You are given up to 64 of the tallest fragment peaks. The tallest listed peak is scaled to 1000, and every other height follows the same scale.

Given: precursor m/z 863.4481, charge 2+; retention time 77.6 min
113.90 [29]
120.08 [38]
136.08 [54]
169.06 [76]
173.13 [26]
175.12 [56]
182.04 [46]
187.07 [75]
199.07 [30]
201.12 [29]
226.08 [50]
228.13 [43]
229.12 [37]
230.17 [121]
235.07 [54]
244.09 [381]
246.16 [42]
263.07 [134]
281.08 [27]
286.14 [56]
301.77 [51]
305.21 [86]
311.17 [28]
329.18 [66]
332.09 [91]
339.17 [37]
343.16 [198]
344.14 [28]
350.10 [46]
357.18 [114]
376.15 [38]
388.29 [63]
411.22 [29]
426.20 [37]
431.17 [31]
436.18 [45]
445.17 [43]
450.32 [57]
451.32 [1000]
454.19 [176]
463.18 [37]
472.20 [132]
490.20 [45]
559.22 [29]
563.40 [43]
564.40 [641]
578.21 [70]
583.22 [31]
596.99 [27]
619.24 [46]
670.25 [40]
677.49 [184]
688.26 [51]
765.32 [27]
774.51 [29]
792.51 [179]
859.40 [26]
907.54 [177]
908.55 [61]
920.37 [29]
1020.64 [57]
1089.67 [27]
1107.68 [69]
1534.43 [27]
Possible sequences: {"(+42.01)-SGGLDM(+15.99)SLDDIIK(+304.21)": "very high, 99%"}
Elemental formula: C67[13C]7H125N15[15N]2O27S | Calculated monoisotopic mass: 1724.8827 Da | Error: -0.6 ppm | Explained intensity: 76% | Bond coverage: 10 of 12
Explained peaks:
169.06 → b_2-H2O+
173.13 → internal-SL-CO
187.07 → b_2+
201.12 → internal-SL
226.08 → b_3-H2O+
228.13 → internal-GGL
229.12 → internal-LD
235.07 → internal-M(+15.99)S
244.09 → b_3+
263.07 → internal-DM(+15.99)
286.14 → internal-GLD
305.21 → whole tag
329.18 → a_4+
332.09 → internal-DM(+15.99)S-H2O
339.17 → b_4-H2O+
343.16 → internal-GGLD
344.14 → internal-LDD
350.10 → internal-DM(+15.99)S
357.18 → b_4+
376.15 → internal-LDM(+15.99)
431.17 → internal-SLDD
451.32 → y_1+
454.19 → b_5-H2O+
463.18 → internal-LDM(+15.99)S
472.20 → b_5+
564.40 → y_2+
619.24 → b_6+
677.49 → y_3+
688.26 → b_7-H2O+
774.51 → y_4-H2O+
792.51 → y_4+
907.54 → y_5+

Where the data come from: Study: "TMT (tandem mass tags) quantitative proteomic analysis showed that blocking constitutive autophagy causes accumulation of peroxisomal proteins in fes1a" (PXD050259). Species sampled: Arabidopsis thaliana. Recorded for this sample: material: seedlings; medium: MS solid medium. For digestion, trypsin was used. Run on Q Exactive HF, fragmented with HCD.